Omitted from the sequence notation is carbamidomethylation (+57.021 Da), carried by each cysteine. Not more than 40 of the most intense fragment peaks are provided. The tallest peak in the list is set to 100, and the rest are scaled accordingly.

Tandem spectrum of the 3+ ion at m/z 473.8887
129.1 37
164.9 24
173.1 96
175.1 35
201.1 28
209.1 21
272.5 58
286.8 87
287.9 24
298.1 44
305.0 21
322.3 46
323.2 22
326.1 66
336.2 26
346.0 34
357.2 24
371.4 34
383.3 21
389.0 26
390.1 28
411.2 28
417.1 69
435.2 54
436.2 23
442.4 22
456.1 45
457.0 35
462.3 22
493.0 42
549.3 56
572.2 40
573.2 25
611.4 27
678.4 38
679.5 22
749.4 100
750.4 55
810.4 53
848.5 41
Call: HCHHVAESSLSR, probability 0.99
Mods: only the fixed ones; Monoisotopic mass: 1418.6473 Da; Precursor error: -2.2 ppm; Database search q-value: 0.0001; Protein match: F-box/LRR-repeat protein 15 (FBXL15, Q9H469); Protein positions: 254-265; Species: Homo sapiens; Measured neutral mass: 1418.644 Da; Stretches of unproven order: H1-C2, S9-S11
Ion assignments:
175.1,y1
286.8,b4²⁺
298.1,b2
336.2,b5²⁺
357.2,y3-H2O
417.1,b3-H2O
435.2,b3
462.3,y4
549.3,y5
572.2,b4
678.4,y6
679.5,y6 M+1
749.4,y7
750.4,y7 M+1
848.5,y8

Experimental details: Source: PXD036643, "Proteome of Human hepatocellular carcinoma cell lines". Taxonomy: Homo sapiens. Proteomic profiling of nine commonly used hepatocellular carcinoma cell lines, with each cell line's digest fractionated by high-pH reversed-phase chromatography into six fractions and analysed by data-dependent LC-MS/MS. The aim is a proteome overview of the cell lines and a spectral library for DIA quantification. The runs here are the six fractions of one replicate of the HCCLM3 cell line. Sample details: run type: fraction series; strain: HCCLM3; material: cultured cells; health: hepatocellular carcinoma; medium: DMEM with 10% fetal bovine serum; extract: whole-cell lysate tryptic peptides, high-pH reversed-phase fractionated; fraction: 3. The sample was digested using trypsin. Spectra were recorded on Q Exactive HF using HCD fragmentation. Fragments were measured at unit resolution, so match them within 0.5 m/z.